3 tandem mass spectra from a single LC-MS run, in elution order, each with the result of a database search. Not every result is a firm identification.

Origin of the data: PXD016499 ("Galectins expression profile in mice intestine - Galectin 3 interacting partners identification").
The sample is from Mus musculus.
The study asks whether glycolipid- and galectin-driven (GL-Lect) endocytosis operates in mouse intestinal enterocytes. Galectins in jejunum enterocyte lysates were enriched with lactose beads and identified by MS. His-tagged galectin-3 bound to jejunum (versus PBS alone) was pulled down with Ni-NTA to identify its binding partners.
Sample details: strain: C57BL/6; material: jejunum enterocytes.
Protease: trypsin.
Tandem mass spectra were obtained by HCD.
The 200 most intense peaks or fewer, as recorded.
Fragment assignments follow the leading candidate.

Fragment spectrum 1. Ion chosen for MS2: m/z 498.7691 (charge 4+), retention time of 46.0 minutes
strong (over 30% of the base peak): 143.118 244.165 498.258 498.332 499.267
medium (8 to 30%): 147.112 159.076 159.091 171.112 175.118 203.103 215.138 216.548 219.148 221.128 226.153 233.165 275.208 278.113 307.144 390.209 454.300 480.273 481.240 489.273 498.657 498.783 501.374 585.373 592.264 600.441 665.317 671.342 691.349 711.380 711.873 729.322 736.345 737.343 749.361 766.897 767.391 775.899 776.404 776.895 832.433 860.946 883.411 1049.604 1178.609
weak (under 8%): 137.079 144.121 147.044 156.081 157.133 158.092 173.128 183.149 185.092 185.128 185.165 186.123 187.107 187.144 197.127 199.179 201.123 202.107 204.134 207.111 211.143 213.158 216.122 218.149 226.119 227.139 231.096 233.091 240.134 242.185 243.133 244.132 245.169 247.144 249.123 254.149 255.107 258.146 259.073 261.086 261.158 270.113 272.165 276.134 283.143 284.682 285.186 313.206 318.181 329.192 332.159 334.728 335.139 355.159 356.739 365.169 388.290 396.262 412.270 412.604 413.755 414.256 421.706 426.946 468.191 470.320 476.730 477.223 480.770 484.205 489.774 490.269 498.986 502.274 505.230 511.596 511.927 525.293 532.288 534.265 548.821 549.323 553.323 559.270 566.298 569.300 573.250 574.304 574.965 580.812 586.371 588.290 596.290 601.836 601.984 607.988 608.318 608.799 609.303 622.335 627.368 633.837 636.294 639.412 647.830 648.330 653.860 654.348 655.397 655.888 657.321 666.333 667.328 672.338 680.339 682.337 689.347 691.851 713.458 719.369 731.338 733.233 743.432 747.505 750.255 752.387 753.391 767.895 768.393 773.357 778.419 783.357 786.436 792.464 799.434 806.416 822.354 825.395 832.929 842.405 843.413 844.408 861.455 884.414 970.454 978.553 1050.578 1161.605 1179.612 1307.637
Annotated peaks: 147.112 (y_1) | 244.165 (y_2) | 454.300 (y_4) | 639.412 (y_6) | 792.464 (y_7) | 978.553 (y_8) | 1049.604 (y_9) | 525.293 (y_9²⁺) | 1178.609 (y_10) | 653.860 (y_11²⁺) | 711.380 (y_12²⁺) | 775.899 (y_13²⁺) | 832.433 (y_14²⁺) | 860.946 (y_15²⁺) | 574.304 (y_15³⁺) | 607.988 (y_16³⁺) | 171.112 (b_2) | 272.165 (b_3) | 226.153 (y_2-H2O) | 227.139 (y_2-NH3) | 1161.605 (y_10-NH3) | 580.812 (y_10-H2O²⁺) | 766.897 (y_13-H2O²⁺) | 254.149 (b_3-H2O) | 143.118 (a_2) | 396.262 (internal GKPL) | 159.091 (immonium W) | 144.121 (a_2 M+1) | 245.169 (y_2 M+1) | 608.318 (y_16³⁺ M+1) | 776.404 (y_13²⁺ M+1) | 832.929 (y_14²⁺ M+1) | 861.455 (y_15²⁺ M+1) | 1179.612 (y_10 M+1)
Leading candidate: GITGIEDKEAWH(ox)GKPLPK
P(correct): 60%
Alternatives: GITGIEDKEAW(ox)HGKPLPK (prob. 10%)
The fragments leave the site open.

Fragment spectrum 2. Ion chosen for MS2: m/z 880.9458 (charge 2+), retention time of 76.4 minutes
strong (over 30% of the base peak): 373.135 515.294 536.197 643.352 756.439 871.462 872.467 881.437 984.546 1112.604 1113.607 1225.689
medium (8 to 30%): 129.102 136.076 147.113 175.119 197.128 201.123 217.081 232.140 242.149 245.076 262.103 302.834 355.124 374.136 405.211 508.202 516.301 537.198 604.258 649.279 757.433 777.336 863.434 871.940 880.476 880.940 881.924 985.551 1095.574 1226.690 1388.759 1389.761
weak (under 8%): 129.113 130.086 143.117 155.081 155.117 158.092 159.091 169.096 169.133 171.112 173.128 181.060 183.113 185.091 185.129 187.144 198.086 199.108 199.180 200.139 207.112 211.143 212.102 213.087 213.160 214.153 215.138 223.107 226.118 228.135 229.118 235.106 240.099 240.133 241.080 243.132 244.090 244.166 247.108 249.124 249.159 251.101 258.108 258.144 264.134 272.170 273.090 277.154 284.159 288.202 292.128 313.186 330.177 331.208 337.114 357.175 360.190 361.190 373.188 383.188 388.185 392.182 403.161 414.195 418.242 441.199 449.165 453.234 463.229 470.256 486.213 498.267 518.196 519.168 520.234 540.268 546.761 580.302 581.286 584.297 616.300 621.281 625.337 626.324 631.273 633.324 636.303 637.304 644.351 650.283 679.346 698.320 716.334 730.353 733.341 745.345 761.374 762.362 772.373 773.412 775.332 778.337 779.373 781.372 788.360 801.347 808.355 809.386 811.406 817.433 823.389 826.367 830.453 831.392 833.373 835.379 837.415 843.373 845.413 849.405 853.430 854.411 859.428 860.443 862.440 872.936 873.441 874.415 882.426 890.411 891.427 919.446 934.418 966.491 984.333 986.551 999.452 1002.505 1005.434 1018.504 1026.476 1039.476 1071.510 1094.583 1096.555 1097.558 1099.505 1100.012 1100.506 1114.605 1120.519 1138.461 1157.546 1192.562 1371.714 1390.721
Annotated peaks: 175.119 (y_1) | 232.140 (y_2) | 331.208 (y_3) | 418.242 (y_4) | 515.294 (y_5) | 643.352 (y_6) | 756.439 (y_7) | 871.462 (y_8) | 984.546 (y_9) | 1112.604 (y_10) | 1225.689 (y_11) | 1388.759 (y_12) | 245.076 (b_2) | 373.135 (b_3) | 536.197 (b_4) | 649.279 (b_5) | 777.336 (b_6) | 158.092 (y_1-NH3) | 498.267 (y_5-NH3) | 625.337 (y_6-H2O) | 626.324 (y_6-NH3) | 1094.583 (y_10-H2O) | 1095.574 (y_10-NH3) | 1371.714 (y_12-NH3) | 355.124 (b_3-H2O) | 519.168 (b_4-NH3) | 631.273 (b_5-H2O) | 217.081 (a_2) | 508.202 (a_4) | 871.940 (p-H2O²⁺) | 880.940 (p²⁺) | 185.091 (internal PS) | 201.123 (internal LD-CO) | 214.153 (internal LQ-CO) | 226.118 (internal QP) | 229.118 (internal LD) | 240.099 (internal EQ-H2O) | 242.149 (internal LQ) | 249.159 (internal YL-CO) | 258.108 (internal EQ) | 264.134 (internal QY-CO) | 277.154 (internal YL) | 284.159 (internal PSV) | 292.128 (internal QY) | 357.175 (internal QLD) | 405.211 (internal QYL) | 129.113 (immonium R) | 136.076 (immonium Y) | 374.136 (b_3 M+1) | 516.301 (y_5 M+1) | 537.198 (b_4 M+1) | 644.351 (y_6 M+1) | 650.283 (b_5 M+1) | 778.337 (b_6 M+1) | 872.467 (y_8 M+1) | 985.551 (y_9 M+1) | 986.551 (y_9 M+2) | 1113.607 (y_10 M+1) | 1114.605 (y_10 M+2) | 1226.690 (y_11 M+1) | 1389.761 (y_12 M+1)
Leading candidate: DEQYLQLDIQPSVGR
P(correct): 99%
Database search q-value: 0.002
Specificity: one end was not made by the enzyme
Order not fixed by the main ion series: D1-E2

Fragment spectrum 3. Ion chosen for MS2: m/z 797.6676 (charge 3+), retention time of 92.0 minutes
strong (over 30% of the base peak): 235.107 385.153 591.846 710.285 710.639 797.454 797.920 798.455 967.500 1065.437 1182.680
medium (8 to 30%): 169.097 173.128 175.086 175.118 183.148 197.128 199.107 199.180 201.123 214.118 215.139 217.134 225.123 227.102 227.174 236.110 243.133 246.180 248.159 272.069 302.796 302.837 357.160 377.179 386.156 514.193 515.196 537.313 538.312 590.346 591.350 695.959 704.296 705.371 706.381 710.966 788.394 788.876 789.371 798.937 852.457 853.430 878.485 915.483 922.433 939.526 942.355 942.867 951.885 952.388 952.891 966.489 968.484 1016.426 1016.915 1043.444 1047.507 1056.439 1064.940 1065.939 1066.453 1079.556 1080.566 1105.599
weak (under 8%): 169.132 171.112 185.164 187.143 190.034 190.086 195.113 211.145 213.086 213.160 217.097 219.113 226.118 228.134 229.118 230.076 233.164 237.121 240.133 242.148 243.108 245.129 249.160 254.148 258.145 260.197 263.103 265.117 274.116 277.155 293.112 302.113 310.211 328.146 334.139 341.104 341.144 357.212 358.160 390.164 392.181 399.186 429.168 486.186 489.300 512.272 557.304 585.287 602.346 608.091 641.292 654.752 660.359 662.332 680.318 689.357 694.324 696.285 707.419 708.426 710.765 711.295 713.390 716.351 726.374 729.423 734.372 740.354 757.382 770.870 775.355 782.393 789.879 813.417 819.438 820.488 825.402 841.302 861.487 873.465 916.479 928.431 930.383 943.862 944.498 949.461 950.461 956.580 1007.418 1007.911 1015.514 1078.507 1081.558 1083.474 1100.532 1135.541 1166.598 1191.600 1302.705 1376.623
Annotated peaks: 246.180 (y_2) | 825.402 (y_7) | 1083.474 (y_9) | 951.885 (y_16²⁺) | 1016.426 (y_17²⁺) | 1064.940 (y_18²⁺) | 263.103 (b_2) | 357.212 (y_3-H2O) | 1007.418 (y_17-H2O²⁺) | 1056.439 (y_18-NH3²⁺) | 235.107 (a_2) | 236.110 (a_2 M+1) | 952.388 (y_16²⁺ M+1) | 952.891 (y_16²⁺ M+2) | 1007.911 (y_17-H2O²⁺ M+1) | 1065.437 (y_18²⁺ M+1) | 1065.939 (y_18²⁺ M+2)
Leading candidate: DFPEYTFAIADEEDYATEVK with a calcium ion in place of two protons (+37.947 Da); the site is not settled
P(correct): 25%